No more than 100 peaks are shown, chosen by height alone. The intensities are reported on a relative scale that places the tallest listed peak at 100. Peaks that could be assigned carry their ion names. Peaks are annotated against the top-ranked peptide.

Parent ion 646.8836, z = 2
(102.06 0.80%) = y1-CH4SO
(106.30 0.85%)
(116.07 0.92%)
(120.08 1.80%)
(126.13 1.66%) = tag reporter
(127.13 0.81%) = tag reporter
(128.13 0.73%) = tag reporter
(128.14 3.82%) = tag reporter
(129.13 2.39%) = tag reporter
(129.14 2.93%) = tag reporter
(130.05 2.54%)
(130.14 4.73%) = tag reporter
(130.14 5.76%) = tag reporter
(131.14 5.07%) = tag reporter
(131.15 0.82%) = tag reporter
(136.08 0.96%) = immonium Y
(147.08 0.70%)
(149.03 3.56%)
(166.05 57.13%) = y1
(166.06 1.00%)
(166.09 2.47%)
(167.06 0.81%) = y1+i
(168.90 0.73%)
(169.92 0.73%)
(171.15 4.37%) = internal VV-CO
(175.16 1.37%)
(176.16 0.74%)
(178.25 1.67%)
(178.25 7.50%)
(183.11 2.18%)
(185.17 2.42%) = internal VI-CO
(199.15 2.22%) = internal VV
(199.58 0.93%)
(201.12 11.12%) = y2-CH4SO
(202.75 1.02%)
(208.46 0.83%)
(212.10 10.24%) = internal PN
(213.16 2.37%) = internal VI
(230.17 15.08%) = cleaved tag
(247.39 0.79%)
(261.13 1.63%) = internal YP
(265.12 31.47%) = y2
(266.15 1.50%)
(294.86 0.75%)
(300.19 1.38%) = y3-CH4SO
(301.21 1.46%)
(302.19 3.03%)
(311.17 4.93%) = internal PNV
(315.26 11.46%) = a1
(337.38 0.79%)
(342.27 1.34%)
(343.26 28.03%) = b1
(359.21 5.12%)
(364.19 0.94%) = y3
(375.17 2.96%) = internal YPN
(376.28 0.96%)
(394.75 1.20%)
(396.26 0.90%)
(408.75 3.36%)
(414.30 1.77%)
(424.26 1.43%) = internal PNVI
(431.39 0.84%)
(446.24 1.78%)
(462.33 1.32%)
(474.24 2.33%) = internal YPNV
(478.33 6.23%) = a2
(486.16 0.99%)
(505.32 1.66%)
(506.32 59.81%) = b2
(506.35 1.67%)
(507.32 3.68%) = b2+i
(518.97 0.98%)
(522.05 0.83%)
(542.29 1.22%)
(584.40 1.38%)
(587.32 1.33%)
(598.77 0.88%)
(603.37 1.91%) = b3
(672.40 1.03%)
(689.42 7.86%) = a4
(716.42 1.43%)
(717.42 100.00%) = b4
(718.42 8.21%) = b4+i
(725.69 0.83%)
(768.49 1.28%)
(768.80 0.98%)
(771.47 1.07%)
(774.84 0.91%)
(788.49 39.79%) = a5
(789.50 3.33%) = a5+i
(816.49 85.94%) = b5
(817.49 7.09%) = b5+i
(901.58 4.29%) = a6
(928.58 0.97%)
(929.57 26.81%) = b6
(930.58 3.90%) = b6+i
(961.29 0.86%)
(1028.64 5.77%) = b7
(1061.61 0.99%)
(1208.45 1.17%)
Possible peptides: {"(tmt)-IYPNVIVVM(ox)": 0.99}
Modified residues: a TMT 6/10/11-plex tag on the N-terminus and oxidation on M9
Theoretical neutral mass: 1291.7413 Da
Error: +8.8 ppm
Explained intensity: 88%
Cleavages seen: 8 of 8
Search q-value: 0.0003
Measured neutral mass: 1291.753 Da

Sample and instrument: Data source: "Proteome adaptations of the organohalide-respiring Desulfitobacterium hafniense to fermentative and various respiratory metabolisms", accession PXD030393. Species: Desulfitobacterium hafniense DCB-2. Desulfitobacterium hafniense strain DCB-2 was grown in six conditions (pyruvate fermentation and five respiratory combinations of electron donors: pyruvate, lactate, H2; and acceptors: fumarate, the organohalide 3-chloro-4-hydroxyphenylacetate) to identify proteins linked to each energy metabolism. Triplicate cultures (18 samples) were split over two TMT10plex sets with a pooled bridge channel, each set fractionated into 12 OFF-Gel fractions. The peptides come from proteins digested with trypsin. Which instrument and fragmentation? Orbitrap Fusion Lumos and HCD.